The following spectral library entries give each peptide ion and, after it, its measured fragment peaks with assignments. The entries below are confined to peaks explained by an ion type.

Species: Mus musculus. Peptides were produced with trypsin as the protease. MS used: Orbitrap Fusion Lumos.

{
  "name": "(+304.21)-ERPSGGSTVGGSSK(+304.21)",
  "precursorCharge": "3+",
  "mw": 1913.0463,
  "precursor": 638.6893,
  "ions": [[305.214,0.33,"whole tag"],[406.262,0.10,"a(1)"],[434.256,0.22,"b(1)"],[451.319,0.60,"y(1)"],[538.351,0.36,"y(2)"],[573.331,0.28,"b(2)-NH3"],[590.358,0.28,"b(2)"],[625.383,0.20,"y(3)"],[682.405,0.26,"y(4)"],[739.426,0.83,"y(5)"],[757.416,0.09,"b(4)-NH3"],[838.494,0.18,"y(6)"],[947.522,0.19,"a(7)"],[958.490,0.14,"b(7)-NH3"],[975.515,0.19,"b(7)"],[1048.569,1.00,"a(8)"],[1058.555,0.17,"b(8)-H2O"],[1059.541,0.18,"b(8)-NH3"],[1076.564,0.68,"b(8)"],[1147.639,0.89,"a(9)"],[1175.632,0.33,"b(9)"],[1204.661,0.10,"a(10)"],[1232.653,0.33,"b(10)"],[1261.678,0.18,"a(11)"],[1289.677,0.37,"b(11)"],[1348.712,0.52,"a(12)"],[1376.708,0.31,"b(12)"],[1435.743,0.40,"a(13)"],[1463.741,0.21,"b(13)"],[1914.052,0.79,"precursor"]]
}
Probability: 99%

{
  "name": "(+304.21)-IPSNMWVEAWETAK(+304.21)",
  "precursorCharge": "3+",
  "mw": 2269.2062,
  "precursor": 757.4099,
  "ions": [[159.091,0.75,"imm(W)"],[201.123,0.02,"internal VE-CO"],[229.118,0.07,"internal VE"],[230.128,0.02,"internal AW-CO"],[258.123,0.04,"internal AW"],[258.160,0.03,"internal WV-CO"],[286.154,0.03,"internal WV"],[299.134,0.03,"internal PSN"],[300.155,0.03,"internal VEA"],[305.214,0.19,"whole tag"],[316.129,0.03,"internal WE"],[318.126,0.03,"internal MW"],[390.303,0.13,"a(1)"],[415.196,0.03,"internal WVE"],[418.298,0.72,"b(1)"],[430.175,0.03,"internal PSNM"],[451.319,0.67,"y(1)"],[522.356,0.26,"y(2)"],[602.382,0.03,"b(3)"],[605.393,0.02,"y(3)-H2O"],[616.253,0.03,"internal PSNMW"],[623.403,0.33,"y(3)"],[715.322,0.03,"internal PSNMWV"],[716.424,0.50,"b(4)"],[734.435,0.07,"y(4)-H2O"],[752.445,0.22,"y(4)"],[819.469,0.08,"a(5)"],[847.464,1.00,"b(5)"],[920.509,0.03,"y(5)-H2O"],[938.523,0.10,"y(5)"],[1005.546,0.05,"a(6)"],[1009.558,0.04,"y(6)"],[1033.543,0.34,"b(6)"],[1132.609,0.05,"b(7)"],[1138.601,0.03,"y(7)"],[1261.651,0.07,"b(8)"],[1332.690,0.06,"b(9)"]]
}
Probability: 99%

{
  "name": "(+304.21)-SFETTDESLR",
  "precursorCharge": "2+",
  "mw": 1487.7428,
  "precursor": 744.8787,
  "ions": [[112.087,0.08,"imm(R-NH3)"],[120.080,0.13,"imm(F)"],[157.108,0.05,"y(1)-H2O"],[158.092,0.21,"y(1)-NH3"],[175.118,0.88,"y(1)"],[271.176,0.13,"y(2)-NH3"],[288.202,0.10,"y(2)"],[305.214,0.24,"whole tag"],[358.207,0.06,"y(3)-NH3"],[364.251,0.05,"a(1)"],[375.234,0.42,"y(3)"],[378.165,0.05,"internal FET"],[392.246,0.19,"b(1)"],[486.266,0.15,"y(4)-H2O"],[487.249,0.04,"y(4)-NH3"],[504.277,1.00,"y(4)"],[539.313,0.10,"b(2)"],[602.278,0.08,"y(5)-NH3"],[619.302,0.08,"y(5)"],[640.362,0.06,"a(3)"],[668.356,0.24,"b(3)"],[720.350,0.05,"y(6)"],[751.394,0.07,"b(4)-H2O"],[769.407,0.07,"b(4)"],[803.384,0.04,"y(7)-H2O"],[821.398,0.22,"y(7)"],[950.437,0.08,"y(8)"],[985.477,0.14,"b(6)"],[1097.507,0.10,"y(9)"],[1114.522,0.06,"b(7)"],[1183.547,0.05,"b(8)-H2O"]]
}
Probability: 99%

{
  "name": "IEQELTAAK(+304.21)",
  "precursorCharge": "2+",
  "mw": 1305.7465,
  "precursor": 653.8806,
  "ions": [[215.139,0.53,"a(2)"],[225.123,0.10,"b(2)-H2O"],[243.133,0.58,"b(2)"],[305.214,0.33,"whole tag"],[353.181,0.16,"b(3)-H2O"],[354.165,0.14,"b(3)-NH3"],[369.140,0.23,"internal EQE-H2O"],[371.192,0.51,"b(3)"],[387.150,0.16,"internal EQE"],[451.319,1.00,"y(1)"],[500.235,0.11,"b(4)"],[522.356,0.99,"y(2)"],[588.332,0.03,"y(8)-H2O++"],[593.393,0.61,"y(3)"],[676.430,0.04,"y(4)-H2O"],[694.440,0.75,"y(4)"],[789.515,0.08,"y(5)-H2O"],[807.525,0.23,"y(5)"],[936.567,0.09,"y(6)"]]
}
Probability: 99%

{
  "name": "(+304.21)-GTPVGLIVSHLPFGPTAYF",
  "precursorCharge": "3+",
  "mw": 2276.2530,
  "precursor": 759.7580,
  "ions": [[110.071,0.30,"imm(H)"],[120.080,0.71,"imm(F)"],[136.075,1.00,"imm(Y)"],[166.086,0.08,"y(1)"],[298.173,0.22,"internal TPV"],[302.149,0.07,"internal PFG"],[305.213,0.29,"whole tag"],[329.149,0.12,"y(2)"],[463.282,0.30,"b(2)"],[659.403,0.15,"b(4)"],[716.424,0.80,"b(5)"],[829.508,0.90,"b(6)"],[942.592,0.46,"b(7)"],[1041.659,0.25,"b(8)"],[1110.681,0.20,"b(9)-H2O"],[1128.692,0.35,"b(9)"],[1237.755,0.23,"a(10)"],[1247.740,0.53,"b(10)-H2O"],[1265.752,0.49,"b(10)"],[1350.839,0.09,"a(11)"],[1378.835,0.93,"b(11)"],[1679.974,0.16,"b(14)"],[1860.066,0.14,"b(16)-H2O"]]
}
Probability: 99%